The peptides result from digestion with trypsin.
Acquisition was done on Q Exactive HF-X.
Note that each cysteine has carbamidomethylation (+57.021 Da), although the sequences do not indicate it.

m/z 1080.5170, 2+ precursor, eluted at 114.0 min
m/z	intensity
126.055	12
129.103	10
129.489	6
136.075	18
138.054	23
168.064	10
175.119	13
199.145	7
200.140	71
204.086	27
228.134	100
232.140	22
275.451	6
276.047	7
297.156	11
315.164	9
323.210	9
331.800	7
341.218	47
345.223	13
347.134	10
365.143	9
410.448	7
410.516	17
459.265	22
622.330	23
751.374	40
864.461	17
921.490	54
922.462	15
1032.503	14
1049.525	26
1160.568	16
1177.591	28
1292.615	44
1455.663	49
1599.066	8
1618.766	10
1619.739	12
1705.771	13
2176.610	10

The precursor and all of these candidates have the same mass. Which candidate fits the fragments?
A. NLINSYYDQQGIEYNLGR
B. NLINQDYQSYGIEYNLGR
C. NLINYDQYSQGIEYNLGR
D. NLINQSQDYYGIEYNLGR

NLINSYYDQQGIEYNLGR, option A. Ion types: b and y; matched: 16 for A, 11 for B, 12 for C and 11 for D.

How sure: 99%
Ion assignments: 175.119 -> y1 +R, 232.140 -> y2 +G, 345.223 -> y3 +L, 459.265 -> y4 +N, 622.330 -> y5 +Y, 751.374 -> y6 +E, 864.461 -> y7 +I, 921.490 -> y8 +G, 1049.525 -> y9 +Q, 1177.591 -> y10 +Q, 1292.615 -> y11 +D, 1455.663 -> y12 +Y, 1618.766 -> y13 +Y, 1705.771 -> y14 +S, 228.134 -> b2 +NL, 341.218 -> b3 +I, 1032.503 -> y9-NH3, 1160.568 -> y10-NH3, 323.210 -> b3-H2O, 200.140 -> a2, 297.156 -> internal-INS-H2O, 315.164 -> internal-INS, 347.134 -> internal-NSY-H2O, 365.143 -> internal-NSY, 136.075 -> immonium Y